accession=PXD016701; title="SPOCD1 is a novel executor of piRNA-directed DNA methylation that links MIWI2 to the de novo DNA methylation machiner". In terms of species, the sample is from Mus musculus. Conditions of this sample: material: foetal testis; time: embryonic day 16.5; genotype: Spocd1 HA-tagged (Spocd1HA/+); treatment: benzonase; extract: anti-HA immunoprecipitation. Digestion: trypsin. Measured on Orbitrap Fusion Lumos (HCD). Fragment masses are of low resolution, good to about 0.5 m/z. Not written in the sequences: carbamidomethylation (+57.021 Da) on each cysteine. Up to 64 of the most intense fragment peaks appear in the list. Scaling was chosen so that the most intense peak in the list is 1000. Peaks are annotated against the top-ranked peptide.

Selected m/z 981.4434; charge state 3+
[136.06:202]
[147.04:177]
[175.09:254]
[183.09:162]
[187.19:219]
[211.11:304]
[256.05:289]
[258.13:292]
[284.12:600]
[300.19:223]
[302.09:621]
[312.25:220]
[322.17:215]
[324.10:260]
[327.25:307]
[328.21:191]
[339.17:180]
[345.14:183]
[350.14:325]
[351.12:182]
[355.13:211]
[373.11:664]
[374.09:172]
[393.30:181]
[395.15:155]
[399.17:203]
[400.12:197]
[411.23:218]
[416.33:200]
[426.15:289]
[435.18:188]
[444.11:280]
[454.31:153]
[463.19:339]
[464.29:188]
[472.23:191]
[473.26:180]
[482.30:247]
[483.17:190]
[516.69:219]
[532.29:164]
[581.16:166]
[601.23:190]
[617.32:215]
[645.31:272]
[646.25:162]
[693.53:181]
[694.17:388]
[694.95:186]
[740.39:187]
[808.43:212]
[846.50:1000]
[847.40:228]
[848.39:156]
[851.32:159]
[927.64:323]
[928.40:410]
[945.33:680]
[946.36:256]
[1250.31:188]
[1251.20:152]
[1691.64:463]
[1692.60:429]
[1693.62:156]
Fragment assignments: 175.09 y_1, 312.25 y_2, 601.23 y_5, 945.33 y_8, 516.69 y_9 2+, 740.39 y_13 2+, 532.29 y_14 3+, 1691.64 y_15, 846.50 y_15 2+, 927.64 y_16 2+, 1250.31 y_22 2+, 302.09 b_3, 373.11 b_4, 187.19 b_4 2+, 444.11 b_5, 463.19 b_10 2+, 395.15 y_3-H2O, 284.12 b_3-H2O, 355.13 b_4-H2O, 426.15 b_5-H2O, 345.14 a_4, 136.06 immonium Y, 374.09 b_4 isotope, 946.36 y_8 isotope, 1692.60 y_15 isotope
Suggested sequence: DSVAAPLLSAYYPDCVGMSPSCTSTHR
Conf.: 0.90
Could also be: -
Modifications: only the fixed ones
Formula: C124H192N34O43S3
Theoretical neutral mass: 2941.3045 Da
Precursor error: +1.3 ppm
Matched intensity: 50%
Backbone bonds with an ion: 13 of 26
Protein match: Lysine-specific histone demethylase 1B (Kdm1b, Q8CIG3)
Residues: 213-239
Protein's organism: Mus musculus